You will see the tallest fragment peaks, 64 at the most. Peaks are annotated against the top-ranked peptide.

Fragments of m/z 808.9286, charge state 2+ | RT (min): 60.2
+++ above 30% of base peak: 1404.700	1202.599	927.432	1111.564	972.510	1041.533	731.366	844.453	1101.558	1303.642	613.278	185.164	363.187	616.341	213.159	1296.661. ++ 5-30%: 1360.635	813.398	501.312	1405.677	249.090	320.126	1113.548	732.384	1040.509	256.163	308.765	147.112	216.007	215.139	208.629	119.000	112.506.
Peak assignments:
1404.70: y12
1202.60: y10
972.51: y8
731.37: y6
844.45: y7
1101.56: y9
1303.64: y11
185.16: a2
616.34: y5
213.16: b2
501.31: y4
215.14: internal IT
Assignment: VITTTEQIDDIVNR [near certain]
Modifications: none; Elemental formula: C68H117N19O26; Calculated monoisotopic mass: 1615.8417 Da; Precursor error: +0.6 ppm; Cleavages seen: 9 of 13; Precursor neutral mass: 1615.843 Da
Probable co-eluting peptide: AAITM[+15.9949]AINSLSYSEK/2 at m/z 807.91, with y1 147.11, b3 256.16, y3 363.19, y5 613.28, y7 813.40, y10 1111.56

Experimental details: The sample was obtained from Staphylococcus aureus. 100 µg protein reduced (DTT), alkylated (iodoacetamide), trypsin digested, C18 cleaned; 500 ng on 50 cm PepMap C18 nanoLC, 155 min gradient; Orbitrap Fusion Lumos DDA, HCD, MS1 120k, MS2 30k. Digestion protease: trypsin. Instrument of acquisition: Orbitrap Fusion Lumos.